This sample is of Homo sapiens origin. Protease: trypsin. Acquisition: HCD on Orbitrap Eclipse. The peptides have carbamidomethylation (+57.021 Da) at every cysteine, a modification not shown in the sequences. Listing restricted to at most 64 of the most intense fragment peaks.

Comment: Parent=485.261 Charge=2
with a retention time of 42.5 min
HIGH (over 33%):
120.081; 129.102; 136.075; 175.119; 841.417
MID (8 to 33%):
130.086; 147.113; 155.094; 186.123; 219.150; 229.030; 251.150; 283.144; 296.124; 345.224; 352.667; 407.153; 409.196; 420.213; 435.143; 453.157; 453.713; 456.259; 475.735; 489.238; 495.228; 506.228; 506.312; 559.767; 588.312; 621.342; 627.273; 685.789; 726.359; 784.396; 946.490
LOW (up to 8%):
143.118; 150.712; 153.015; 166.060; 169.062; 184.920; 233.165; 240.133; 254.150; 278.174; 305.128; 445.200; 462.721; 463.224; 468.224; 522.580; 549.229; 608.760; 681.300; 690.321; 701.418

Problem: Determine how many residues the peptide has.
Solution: It has 8 residues.

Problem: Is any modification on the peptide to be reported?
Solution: No reportable modification.

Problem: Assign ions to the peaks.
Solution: 175.119 (y1 +R), 506.312 (y4 +LAF), 784.396 (y6 +YD), 841.417 (y7 +G), 186.123 (b2 +KG), 120.081 (immonium F), 136.075 (immonium Y)

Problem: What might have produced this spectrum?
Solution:
1) KGYDLAFR (prob. 0.98)

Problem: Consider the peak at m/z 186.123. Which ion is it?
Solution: The ion observed at m/z 186.123 is b2. It represents the first 2 residues (KG), charge 1+.

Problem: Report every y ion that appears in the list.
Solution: y1, y4, y6 and y7.

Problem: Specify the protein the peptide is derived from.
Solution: Headcase protein homolog (HECA, Q9UBI9), residues 167 to 174.